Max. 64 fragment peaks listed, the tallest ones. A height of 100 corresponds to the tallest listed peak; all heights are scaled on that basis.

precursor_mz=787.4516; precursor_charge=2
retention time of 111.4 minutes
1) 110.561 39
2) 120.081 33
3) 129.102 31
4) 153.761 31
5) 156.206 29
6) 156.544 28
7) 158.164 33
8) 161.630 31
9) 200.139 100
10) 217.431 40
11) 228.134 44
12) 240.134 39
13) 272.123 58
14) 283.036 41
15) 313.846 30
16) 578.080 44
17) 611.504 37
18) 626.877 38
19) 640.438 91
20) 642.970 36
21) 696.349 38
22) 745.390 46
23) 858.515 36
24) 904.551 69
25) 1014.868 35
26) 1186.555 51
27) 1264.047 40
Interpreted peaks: [(640.438, "y6"), (904.551, "y8"), (228.134, "b2"), (129.102, "y1-18"), (200.139, "a2")]
Possible sequences:
* NLTNNLYTPIVALK [0.60]
* anything else [0.40]
Precursor neutral mass: 1572.889 Da

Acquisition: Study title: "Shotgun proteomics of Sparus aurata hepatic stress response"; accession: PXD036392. organism=Sparus aurata. The sample: material: liver; trial: net handling; time: 45 days. Cleaved with trypsin. MS instrument: Q Exactive.